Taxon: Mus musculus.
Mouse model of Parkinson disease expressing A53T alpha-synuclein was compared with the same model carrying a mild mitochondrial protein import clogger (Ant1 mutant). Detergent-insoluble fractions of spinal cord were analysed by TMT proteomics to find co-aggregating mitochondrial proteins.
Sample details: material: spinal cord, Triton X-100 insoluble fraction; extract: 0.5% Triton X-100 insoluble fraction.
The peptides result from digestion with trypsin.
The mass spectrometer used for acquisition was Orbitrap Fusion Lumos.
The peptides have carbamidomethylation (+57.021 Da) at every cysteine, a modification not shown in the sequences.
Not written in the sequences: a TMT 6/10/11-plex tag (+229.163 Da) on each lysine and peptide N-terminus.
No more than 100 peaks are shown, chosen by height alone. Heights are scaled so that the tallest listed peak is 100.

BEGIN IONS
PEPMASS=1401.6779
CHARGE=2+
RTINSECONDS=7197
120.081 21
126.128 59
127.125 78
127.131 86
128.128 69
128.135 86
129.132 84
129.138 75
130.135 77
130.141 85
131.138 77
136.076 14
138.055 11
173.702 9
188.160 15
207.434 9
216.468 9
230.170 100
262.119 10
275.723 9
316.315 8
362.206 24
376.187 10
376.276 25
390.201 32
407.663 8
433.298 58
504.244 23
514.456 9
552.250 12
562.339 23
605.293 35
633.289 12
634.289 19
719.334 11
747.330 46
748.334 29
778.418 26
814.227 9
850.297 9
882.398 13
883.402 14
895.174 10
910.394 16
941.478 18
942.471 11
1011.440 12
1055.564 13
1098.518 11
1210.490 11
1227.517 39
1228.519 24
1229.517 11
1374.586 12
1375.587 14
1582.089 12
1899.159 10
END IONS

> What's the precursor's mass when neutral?
A neutral mass of 2801.341 Da follows from (m/z − 1.00728) × 2.

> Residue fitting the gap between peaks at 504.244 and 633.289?
The residue mass of glutamate (E) is 129.043, which matches the gap of 129.045.

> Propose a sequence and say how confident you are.
CNENYTTDFIFNLYSEEGK
Estimated confidence: confident

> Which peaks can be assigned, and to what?
* 230.170 = cleaved tag
* 127.131 = tag reporter
* 128.135 = tag reporter
* 130.141 = tag reporter
* 129.132 = tag reporter
* 127.125 = tag reporter
* 130.135 = tag reporter
* 131.138 = tag reporter
* 129.138 = tag reporter
* 128.128 = tag reporter
* 126.128 = tag reporter
* 433.298 = y2+
* 747.330 = b4+
* 1227.517 = b8+
* 605.293 = a3+
* 390.201 = b1+
* 748.334 = b4+ 13C
* 778.418 = y5+
* 376.276 = y1+
* 1228.519 = b8+ 13C
* 362.206 = a1+
* 504.244 = b2+
* 562.339 = y3+
* 120.081 = F immonium
* 941.478 = y6+
* 910.394 = b5+
* 883.402 = a5+ 13C
* 136.076 = Y immonium
* 1375.587 = b9+ 13C
* 882.398 = a5+
* 633.289 = b3+
* 1374.586 = b9+
* 1011.440 = b6+
* 1210.490 = b8-NH3+
* 719.334 = a4+
* 1229.517 = b8+ 13C2
* 262.119 = internal-FN
* 376.187 = internal-DFI